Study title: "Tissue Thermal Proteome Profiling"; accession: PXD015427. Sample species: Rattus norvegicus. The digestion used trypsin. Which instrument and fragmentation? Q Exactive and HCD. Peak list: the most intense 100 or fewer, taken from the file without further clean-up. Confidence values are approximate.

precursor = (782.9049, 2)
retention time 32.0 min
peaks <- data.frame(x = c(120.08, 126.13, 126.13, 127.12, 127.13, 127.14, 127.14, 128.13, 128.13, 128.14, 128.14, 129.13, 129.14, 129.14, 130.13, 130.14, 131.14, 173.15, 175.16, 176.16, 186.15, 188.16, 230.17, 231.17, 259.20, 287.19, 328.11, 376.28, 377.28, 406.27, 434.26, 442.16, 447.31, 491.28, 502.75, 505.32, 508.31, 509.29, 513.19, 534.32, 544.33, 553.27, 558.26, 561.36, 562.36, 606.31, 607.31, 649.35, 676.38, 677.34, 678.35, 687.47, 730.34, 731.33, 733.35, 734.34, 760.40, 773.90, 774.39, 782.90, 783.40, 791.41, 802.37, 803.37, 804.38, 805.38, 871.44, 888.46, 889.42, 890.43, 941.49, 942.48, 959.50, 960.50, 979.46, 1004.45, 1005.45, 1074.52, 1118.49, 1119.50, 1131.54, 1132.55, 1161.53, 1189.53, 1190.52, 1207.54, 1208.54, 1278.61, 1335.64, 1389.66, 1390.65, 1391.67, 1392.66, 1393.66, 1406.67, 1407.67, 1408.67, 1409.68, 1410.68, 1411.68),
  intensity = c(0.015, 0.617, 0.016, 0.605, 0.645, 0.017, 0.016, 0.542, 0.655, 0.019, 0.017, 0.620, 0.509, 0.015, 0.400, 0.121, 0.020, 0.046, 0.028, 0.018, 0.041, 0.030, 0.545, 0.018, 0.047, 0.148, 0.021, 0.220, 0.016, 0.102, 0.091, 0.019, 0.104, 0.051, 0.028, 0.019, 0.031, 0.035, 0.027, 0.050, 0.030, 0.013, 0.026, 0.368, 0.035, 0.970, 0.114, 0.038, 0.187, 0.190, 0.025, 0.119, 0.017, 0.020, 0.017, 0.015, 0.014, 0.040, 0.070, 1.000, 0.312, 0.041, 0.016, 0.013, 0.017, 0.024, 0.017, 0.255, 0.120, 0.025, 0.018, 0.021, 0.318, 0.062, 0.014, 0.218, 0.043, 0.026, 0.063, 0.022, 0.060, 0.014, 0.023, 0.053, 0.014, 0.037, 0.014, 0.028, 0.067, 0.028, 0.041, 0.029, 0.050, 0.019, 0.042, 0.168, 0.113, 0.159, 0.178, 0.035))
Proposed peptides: {"(tmt)-GFGDAPDDNAK(tmt)": "99%"}
Mods: a TMT 6/10/11-plex tag on the N-terminus and a TMT 6/10/11-plex tag on K11 | Formula: C62[13C]8H107N15[15N]2O23 | Calculated mass: 1563.7935 Da | Explained intensity: 87% | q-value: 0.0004 | Order taken from the database: none
Fragment matches: imm(F) = 120.08; tag reporter = 126.13; tag reporter = 126.13; tag reporter = 127.12; tag reporter = 127.13; tag reporter = 127.14; tag reporter = 127.14; tag reporter = 128.13; tag reporter = 128.13; tag reporter = 128.14; tag reporter = 128.14; tag reporter = 129.13; tag reporter = 129.14; tag reporter = 129.14; tag reporter = 130.13; tag reporter = 130.14; tag reporter = 131.14; whole tag = 230.17; whole tag isotope = 231.17; a1 = 259.20; b1 = 287.19; internal PDD = 328.11; y1 = 376.28; y1 isotope = 377.28; a2 = 406.27; b2 = 434.26; internal PDDN = 442.16; y2 = 447.31; b3 = 491.28; internal PDDNA = 513.19; y3-NH3 = 544.33; y3 = 561.36; y3 isotope = 562.36; b4 = 606.31; b4 isotope = 607.31; a5 = 649.35; y4 = 676.38; b5 = 677.34; b5 isotope = 678.35; parent-H2O²⁺ = 773.90; b6 = 774.39; parent²⁺ = 782.90; parent²⁺ isotope = 783.40; y5 = 791.41; y6-NH3 = 871.44; y6 = 888.46; b7 = 889.42; b7 isotope = 890.43; y7-H2O = 941.49; y7-NH3 = 942.48; y7 = 959.50; y7 isotope = 960.50; b8 = 1004.45; b8 isotope = 1005.45; y8 = 1074.52; b9 = 1118.49; b9 isotope = 1119.50; y9 = 1131.54; y9 isotope = 1132.55; a10 = 1161.53; b10 = 1189.53; y10 = 1278.61